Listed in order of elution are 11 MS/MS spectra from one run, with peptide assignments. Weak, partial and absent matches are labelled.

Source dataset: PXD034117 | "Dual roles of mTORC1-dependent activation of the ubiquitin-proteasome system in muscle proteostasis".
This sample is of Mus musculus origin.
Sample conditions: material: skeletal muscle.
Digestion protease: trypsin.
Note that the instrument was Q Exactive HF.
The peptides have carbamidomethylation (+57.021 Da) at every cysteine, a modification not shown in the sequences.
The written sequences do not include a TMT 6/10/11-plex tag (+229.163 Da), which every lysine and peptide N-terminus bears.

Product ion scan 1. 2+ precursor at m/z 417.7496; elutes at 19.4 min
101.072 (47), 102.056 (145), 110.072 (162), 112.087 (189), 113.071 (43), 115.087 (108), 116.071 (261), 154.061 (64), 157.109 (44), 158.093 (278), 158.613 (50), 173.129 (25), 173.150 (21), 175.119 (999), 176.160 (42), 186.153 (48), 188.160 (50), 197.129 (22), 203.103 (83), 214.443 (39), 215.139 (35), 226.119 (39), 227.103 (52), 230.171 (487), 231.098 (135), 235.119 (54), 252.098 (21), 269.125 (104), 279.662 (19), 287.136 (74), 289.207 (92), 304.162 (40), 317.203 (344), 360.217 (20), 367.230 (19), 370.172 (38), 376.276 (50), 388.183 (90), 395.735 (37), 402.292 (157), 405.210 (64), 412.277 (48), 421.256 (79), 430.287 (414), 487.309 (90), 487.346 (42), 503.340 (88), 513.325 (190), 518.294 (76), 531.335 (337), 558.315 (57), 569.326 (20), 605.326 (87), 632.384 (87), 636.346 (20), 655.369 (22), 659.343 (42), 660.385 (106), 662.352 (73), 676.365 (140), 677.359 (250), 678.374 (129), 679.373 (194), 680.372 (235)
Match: not identified

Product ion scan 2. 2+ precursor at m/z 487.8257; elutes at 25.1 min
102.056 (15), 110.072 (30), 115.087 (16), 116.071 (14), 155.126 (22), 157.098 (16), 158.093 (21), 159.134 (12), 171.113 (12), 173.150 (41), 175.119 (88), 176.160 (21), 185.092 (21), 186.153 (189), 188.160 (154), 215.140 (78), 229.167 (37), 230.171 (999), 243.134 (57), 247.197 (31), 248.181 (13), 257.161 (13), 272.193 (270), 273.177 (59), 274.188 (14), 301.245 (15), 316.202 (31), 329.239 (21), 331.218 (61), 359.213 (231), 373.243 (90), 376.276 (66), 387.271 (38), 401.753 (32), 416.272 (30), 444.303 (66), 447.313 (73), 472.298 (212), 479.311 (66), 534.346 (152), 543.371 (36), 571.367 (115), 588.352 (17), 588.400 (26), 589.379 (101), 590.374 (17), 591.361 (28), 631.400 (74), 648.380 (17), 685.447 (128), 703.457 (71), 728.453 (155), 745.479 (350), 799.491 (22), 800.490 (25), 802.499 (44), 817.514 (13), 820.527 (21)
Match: unidentified

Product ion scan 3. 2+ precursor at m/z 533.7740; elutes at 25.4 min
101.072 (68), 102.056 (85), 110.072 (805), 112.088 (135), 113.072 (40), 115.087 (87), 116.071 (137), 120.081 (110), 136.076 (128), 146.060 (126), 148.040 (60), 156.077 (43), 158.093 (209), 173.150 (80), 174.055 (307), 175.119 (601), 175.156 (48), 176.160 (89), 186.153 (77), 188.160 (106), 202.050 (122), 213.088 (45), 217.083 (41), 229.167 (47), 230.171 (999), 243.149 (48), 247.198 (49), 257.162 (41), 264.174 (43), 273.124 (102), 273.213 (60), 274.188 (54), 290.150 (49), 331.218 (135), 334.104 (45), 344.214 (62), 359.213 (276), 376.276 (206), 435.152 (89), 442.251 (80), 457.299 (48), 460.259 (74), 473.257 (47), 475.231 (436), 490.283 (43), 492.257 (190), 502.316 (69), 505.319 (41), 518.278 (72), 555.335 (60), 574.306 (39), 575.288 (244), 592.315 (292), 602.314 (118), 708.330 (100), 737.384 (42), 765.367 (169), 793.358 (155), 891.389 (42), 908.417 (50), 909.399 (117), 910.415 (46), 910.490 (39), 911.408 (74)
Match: no confident match

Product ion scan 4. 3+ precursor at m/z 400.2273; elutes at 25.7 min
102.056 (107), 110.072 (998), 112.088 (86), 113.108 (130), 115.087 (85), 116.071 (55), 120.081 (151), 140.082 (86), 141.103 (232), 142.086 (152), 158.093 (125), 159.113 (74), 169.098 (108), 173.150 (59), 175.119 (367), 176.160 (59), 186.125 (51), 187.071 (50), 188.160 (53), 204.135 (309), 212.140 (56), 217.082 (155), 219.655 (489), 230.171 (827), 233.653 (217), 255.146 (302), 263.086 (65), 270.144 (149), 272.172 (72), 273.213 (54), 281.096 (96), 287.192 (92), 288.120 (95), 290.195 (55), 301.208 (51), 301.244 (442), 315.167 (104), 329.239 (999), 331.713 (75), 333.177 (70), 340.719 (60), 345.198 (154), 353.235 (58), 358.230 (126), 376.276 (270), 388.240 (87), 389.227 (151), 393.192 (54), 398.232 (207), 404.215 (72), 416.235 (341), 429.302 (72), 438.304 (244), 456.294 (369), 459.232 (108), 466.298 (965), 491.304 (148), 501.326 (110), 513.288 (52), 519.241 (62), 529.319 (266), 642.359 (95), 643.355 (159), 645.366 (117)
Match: unknown

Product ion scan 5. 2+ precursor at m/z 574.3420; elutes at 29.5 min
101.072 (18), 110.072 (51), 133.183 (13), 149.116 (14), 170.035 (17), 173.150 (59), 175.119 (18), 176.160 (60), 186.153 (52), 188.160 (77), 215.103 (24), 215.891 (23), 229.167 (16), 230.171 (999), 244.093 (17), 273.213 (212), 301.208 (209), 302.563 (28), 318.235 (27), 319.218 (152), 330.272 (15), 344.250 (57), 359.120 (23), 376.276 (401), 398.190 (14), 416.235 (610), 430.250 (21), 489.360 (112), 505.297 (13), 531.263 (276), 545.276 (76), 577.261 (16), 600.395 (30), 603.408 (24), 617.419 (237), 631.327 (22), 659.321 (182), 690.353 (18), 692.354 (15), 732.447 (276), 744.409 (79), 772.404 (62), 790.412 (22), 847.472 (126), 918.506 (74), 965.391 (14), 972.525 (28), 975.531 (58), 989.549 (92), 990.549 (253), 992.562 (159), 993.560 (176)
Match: AEDGGLK, probability 0.50
Labelled peaks: tag ion at 230.171, y1+ at 376.276, a1+ at 273.213, b1+ at 301.208, b5+ at 659.321, y6+ at 847.472, y2+ at 489.360, a6+ at 744.409, b3+ at 545.276, b6+ at 772.404, y4+ at 603.408, internal-EDGG at 359.120, a5+ at 631.327, b2+ at 430.250

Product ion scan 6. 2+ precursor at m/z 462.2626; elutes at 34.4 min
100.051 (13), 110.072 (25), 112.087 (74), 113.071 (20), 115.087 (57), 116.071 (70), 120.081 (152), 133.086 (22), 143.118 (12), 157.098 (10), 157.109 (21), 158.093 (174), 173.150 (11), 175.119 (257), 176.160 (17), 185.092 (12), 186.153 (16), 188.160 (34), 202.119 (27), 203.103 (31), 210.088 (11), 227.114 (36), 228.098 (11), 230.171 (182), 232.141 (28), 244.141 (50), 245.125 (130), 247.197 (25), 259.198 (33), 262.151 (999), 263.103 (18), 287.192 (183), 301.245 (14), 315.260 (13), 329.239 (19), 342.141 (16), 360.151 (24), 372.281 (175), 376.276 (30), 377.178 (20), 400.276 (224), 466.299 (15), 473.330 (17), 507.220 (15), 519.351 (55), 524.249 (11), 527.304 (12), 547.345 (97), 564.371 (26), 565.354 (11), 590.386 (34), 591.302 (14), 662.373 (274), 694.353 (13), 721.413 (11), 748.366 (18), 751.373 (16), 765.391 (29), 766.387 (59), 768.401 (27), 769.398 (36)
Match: no reliable match

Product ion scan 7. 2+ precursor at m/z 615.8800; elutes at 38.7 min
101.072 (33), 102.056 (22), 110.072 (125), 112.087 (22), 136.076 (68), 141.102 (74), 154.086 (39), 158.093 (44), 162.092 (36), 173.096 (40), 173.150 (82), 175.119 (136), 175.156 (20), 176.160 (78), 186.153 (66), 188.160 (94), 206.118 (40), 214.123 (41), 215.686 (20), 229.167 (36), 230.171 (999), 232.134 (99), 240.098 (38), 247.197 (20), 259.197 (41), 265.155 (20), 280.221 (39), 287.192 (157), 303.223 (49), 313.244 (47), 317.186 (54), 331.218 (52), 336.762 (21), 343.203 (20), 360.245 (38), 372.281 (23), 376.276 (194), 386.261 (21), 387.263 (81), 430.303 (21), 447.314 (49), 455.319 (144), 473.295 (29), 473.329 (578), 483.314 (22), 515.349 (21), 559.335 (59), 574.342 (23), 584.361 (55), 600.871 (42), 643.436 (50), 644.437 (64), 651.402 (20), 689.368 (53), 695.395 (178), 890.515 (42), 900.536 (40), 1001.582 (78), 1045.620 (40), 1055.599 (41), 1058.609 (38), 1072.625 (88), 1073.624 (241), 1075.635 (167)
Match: no peptide assigned

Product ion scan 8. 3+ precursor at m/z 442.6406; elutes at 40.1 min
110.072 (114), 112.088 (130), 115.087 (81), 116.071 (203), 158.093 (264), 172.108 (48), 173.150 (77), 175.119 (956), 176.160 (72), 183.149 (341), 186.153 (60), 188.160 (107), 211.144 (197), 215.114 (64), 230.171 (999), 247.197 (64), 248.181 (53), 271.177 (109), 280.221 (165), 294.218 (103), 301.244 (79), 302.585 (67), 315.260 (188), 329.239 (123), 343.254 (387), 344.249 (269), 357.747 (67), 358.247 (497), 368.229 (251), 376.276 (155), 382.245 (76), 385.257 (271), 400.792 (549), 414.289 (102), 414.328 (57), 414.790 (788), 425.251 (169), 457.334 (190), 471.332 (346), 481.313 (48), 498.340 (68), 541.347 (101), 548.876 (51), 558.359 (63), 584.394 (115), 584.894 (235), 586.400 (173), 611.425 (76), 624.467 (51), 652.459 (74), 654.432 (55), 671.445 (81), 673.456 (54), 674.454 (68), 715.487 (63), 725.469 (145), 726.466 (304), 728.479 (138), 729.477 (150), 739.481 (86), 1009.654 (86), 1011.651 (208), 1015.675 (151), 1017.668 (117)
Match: KQLIPIR, probability 0.85
PTMs: only the fixed ones
Precursor mass error: +3.0 ppm
Organism: Mus musculus
Labelled peaks: tag ion at 230.171, y1+ at 175.119, b3++ at 414.790, b2++ at 358.247, b4++ at 471.332, y3+ at 385.257, y1-NH3+ at 158.093, y3-NH3+ at 368.229, Imm-R-NH3 at 112.088, y2-NH3+ at 271.177, b1++ at 294.218, y6+ at 739.481, y5+ at 611.425, y4+ at 498.340, b2+ at 715.487, y4-NH3+ at 481.313

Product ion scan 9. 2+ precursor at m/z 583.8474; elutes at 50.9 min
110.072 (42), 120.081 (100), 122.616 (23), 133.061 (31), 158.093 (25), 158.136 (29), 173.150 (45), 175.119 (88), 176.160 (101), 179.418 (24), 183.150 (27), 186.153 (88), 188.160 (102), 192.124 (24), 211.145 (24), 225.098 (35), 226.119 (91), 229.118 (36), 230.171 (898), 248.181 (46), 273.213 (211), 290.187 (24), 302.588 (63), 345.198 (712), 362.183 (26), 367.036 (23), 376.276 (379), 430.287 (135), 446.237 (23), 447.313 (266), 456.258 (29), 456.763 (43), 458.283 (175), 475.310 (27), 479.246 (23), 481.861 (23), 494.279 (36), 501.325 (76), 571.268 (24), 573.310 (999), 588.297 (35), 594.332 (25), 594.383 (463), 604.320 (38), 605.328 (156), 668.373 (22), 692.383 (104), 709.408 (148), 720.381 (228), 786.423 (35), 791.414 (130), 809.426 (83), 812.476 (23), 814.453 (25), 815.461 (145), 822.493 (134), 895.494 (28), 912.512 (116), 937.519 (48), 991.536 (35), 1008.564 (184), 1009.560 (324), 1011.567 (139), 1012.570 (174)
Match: unassigned

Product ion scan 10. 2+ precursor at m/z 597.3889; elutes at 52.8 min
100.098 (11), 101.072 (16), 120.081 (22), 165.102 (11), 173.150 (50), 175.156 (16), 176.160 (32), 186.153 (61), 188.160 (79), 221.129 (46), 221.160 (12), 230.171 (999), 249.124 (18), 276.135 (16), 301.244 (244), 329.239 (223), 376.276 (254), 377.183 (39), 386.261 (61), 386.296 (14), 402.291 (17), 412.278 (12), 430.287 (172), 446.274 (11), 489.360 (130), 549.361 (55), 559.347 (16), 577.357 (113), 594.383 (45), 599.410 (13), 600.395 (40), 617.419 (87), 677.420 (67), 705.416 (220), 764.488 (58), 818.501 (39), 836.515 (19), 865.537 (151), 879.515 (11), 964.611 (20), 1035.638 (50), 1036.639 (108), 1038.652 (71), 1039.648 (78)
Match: not identified

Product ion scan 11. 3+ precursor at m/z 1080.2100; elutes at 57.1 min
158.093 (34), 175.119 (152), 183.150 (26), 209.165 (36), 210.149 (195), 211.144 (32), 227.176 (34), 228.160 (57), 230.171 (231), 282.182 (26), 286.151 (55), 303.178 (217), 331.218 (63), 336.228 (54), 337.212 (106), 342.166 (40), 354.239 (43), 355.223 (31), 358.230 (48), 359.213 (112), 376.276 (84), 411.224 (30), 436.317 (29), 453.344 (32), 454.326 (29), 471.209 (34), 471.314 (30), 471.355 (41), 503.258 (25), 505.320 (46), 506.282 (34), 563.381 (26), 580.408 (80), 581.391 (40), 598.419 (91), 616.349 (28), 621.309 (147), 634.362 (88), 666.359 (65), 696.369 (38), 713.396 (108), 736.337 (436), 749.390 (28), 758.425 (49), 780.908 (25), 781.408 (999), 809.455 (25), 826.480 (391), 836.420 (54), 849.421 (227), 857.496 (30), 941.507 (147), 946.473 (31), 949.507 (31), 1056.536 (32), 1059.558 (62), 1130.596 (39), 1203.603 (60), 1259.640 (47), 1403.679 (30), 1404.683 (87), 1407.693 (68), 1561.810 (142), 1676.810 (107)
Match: no reliable match